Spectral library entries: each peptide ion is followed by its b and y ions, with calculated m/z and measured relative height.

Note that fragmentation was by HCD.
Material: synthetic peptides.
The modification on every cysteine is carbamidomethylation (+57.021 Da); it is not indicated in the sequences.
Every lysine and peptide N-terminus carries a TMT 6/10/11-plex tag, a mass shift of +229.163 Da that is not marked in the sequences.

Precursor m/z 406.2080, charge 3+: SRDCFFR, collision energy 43
175.1190   100 "y1"
237.1553   16 "b2++"
294.6688   57 "b3++"
317.2022   21 "b1"
322.1874   63 "y2"
374.6841   21 "b4++"
448.2183   2 "b5++"
450.7109   2 "y6++"
469.2558   33 "y3"
473.3033   2 "b2"
588.3303   12 "b3"
629.2864   29 "y4"
744.3134   16 "y5"
748.3610   1 "b4"

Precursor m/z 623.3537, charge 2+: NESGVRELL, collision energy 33
132.1019   13 "y1"
245.1860   23 "y2"
344.2131   34 "b1"
374.2286   2 "y3"
436.7430   84 "b6++"
473.2557   57 "b2"
501.2643   100 "b7++"
530.3297   6 "y4"
557.8063   97 "b8++"
560.2878   15 "b3"
617.3092   29 "b4"
629.3981   3 "y5"
686.4196   8 "y6"
716.3776   29 "b5"
773.4516   31 "y7"
902.4942   12 "y8"

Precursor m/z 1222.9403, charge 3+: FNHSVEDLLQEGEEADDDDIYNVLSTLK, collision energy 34
376.2757   57 "y1"
472.2454   8 "b6++"
489.3598   22 "y2"
529.7589   100 "b7++"
586.3009   57 "b8++"
590.4075   34 "y3"
628.3405   20 "b3"
642.8429   20 "b9++"
677.4395   71 "y4"
706.8722   9 "b10++"
715.3725   24 "b4"
790.5236   91 "y5"
799.9042   6 "b12++"
814.4409   11 "b5"
889.5920   27 "y6"
943.4835   10 "b6"
1003.6349   32 "y7"
1058.5105   58 "b7"
1166.6982   49 "y8"
1171.5945   36 "b8"
1194.5193   24 "b19++"
1251.0613   7 "b20++"
1284.6786   30 "b9"
1412.7372   22 "b10"
1541.7798   7 "b11"

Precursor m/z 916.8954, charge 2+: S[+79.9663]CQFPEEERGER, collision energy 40
175.1190   100 "y1"
361.1830   62 "y3"
501.2360   18 "y8++"
517.2841   30 "y4"
646.3267   25 "y5"
685.2578   10 "b3"
775.3693   13 "y6"
1001.4647   33 "y8"
1148.5331   10 "y9"

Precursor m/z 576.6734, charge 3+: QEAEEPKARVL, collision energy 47
132.1019   7 "y1"
231.1703   24 "y2"
358.2288   82 "b1"
387.2714   17 "y3"
456.8132   48 "y6++"
458.3085   17 "y4"
487.2714   100 "b2"
521.3345   8 "y7++"
558.3085   62 "b3"
585.8558   2 "y8++"
621.3744   8 "y9++"
635.8558   16 "b7++"
671.3744   10 "b8++"
685.8957   5 "y10++"
687.3511   65 "b4"
815.5665   2 "y5"
816.3937   35 "b5"
912.6192   18 "y6"
913.4465   3 "b6"
1041.6617   4 "y7"
1170.7043   4 "y8"
1241.7415   6 "y9"
1341.7415   2 "b8"
1370.7841   3 "y10"

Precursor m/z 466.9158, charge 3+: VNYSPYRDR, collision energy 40
175.1190   100 "y1"
290.1459   8 "y2"
329.2386   25 "b1"
353.6852   8 "y5++"
397.2012   6 "y6++"
443.2816   70 "b2"
478.7329   7 "y7++"
535.7543   5 "y8++"
555.3007   2 "b7++"
606.3448   22 "b3"
612.8141   6 "b8++"
693.3769   8 "b4"
706.3631   4 "y5"
793.3951   3 "y6"

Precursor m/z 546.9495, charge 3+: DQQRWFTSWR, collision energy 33
175.1190   48 "y1"
345.1971   67 "b1"
361.1983   5 "y2"
379.2113   47 "b4++"
441.7165   2 "y6++"
448.2303   11 "y3"
472.2510   6 "b5++"
473.2557   20 "b2"
519.7670   6 "y7++"
545.7852   11 "b6++"
549.2780   31 "y4"
583.7963   5 "y8++"
596.3090   17 "b7++"
601.3143   8 "b3"
639.8251   52 "b8++"
647.8256   100 "y9++"
696.3464   31 "y5"
732.8647   21 "b9++"
882.4257   25 "y6"

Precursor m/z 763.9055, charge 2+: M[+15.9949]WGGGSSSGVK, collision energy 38
376.2757   100 "y1"
377.2056   38 "b1"
475.3441   14 "y2"
532.3656   38 "y3"
563.2849   7 "b2"
619.3976   30 "y4"
620.3064   3 "b3"
677.3278   3 "b4"
706.4297   26 "y5"
793.4617   12 "y6"
850.4832   14 "y7"
907.5046   23 "y8"
964.5261   54 "y9"
1150.6053   42 "y10"